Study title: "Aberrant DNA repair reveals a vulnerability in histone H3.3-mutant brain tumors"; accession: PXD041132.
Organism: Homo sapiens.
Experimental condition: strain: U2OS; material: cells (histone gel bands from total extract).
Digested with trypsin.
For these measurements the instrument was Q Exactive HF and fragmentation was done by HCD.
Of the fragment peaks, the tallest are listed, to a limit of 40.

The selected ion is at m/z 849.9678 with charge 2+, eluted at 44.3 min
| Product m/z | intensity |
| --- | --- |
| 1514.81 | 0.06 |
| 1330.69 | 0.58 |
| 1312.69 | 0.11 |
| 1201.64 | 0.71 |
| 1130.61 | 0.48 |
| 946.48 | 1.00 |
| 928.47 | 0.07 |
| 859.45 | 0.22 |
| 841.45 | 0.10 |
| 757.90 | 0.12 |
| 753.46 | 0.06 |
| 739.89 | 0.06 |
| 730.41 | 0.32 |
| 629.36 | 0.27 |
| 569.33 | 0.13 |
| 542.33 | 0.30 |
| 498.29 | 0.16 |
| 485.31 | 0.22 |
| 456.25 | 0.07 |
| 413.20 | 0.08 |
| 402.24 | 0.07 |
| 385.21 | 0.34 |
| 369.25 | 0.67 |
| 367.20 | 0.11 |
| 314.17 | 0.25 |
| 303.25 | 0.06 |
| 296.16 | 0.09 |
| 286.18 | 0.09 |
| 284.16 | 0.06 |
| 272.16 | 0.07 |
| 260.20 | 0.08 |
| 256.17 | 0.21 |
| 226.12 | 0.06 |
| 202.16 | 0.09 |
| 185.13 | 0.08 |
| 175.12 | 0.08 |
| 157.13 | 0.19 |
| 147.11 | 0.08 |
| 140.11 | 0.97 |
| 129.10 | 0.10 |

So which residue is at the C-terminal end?
That is lysine (K).

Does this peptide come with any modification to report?
Yes, it is modified: propionylation on K3 and propionylation on K6.

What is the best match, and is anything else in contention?
LAK[Propionyl]EAK[Propionyl]SETSGPQIK [strong]

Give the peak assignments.
y(1) 147.11; y(2) 260.20; y(4) 485.31; y(5) 542.33; y(6) 629.36; y(7) 730.41; y(8) 859.45; y(9) 946.48; y(10) 1130.61; y(11) 1201.64; y(12) 1330.69; y(13) 1514.81; y(13)^2 757.90; b(2) 185.13; b(3) 369.25; b(4) 498.29; b(5) 569.33; b(6) 753.46; y(1)-H2O 129.10; y(9)-H2O 928.47; y(12)-H2O 1312.69; a(2) 157.13; precursor-NH3^2 841.45; int. PQ 226.12; int. AK[Propionyl] 256.17; int. K[Propionyl]S 272.16; int. K[Propionyl]E-CO 286.18; int. K[Propionyl]E-H2O 296.16; int. K[Propionyl]E 314.17; int. AK[Propionyl]E-H2O 367.20; int. AK[Propionyl]E 385.21; int. AK[Propionyl]EA 456.25

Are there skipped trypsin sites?
Count: 0.

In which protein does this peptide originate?
Nuclear migration protein nudC (NUDC, Q9Y266), residues 91 to 105.

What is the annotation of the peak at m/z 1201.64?
The peak at m/z 1201.64 comes from y(11), that is, the last 11 residues (AKSETSGPQIK), charge 1+.

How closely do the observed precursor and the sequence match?
The computed m/z is 849.9673; the error is therefore +0.6 ppm.